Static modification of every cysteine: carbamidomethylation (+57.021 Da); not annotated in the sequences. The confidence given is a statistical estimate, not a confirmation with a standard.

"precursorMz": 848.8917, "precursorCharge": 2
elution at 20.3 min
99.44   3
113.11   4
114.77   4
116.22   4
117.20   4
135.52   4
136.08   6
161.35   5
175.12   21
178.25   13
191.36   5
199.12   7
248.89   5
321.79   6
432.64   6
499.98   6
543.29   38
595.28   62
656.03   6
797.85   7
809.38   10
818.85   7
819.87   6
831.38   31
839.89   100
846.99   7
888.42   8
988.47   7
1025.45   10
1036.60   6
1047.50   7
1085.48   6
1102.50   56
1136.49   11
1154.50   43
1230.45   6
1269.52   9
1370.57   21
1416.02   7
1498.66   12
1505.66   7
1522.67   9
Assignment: [+42.0106]-RKTDESEVDYQER - 0.90
Modified residues: acetylation on the N-terminus
Bonds covered: 8 of 12
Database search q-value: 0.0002
Identified fragments:
175.12  y1
595.28  y4
809.38  y6
1025.45  y8
1154.50  y9
1269.52  y10
1370.57  y11
1498.66  y12
199.12  b1
543.29  b4
1102.50  b9
1522.67  b12
1136.49  y9-H2O
1085.48  b9-NH3
839.89  p-H2O 2+
136.08  imm(Y)

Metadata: Sample from Prevotella intermedia ATCC 25611 = DSM 20706. Digestion enzyme: trypsin. The instrument used was Orbitrap Fusion Lumos.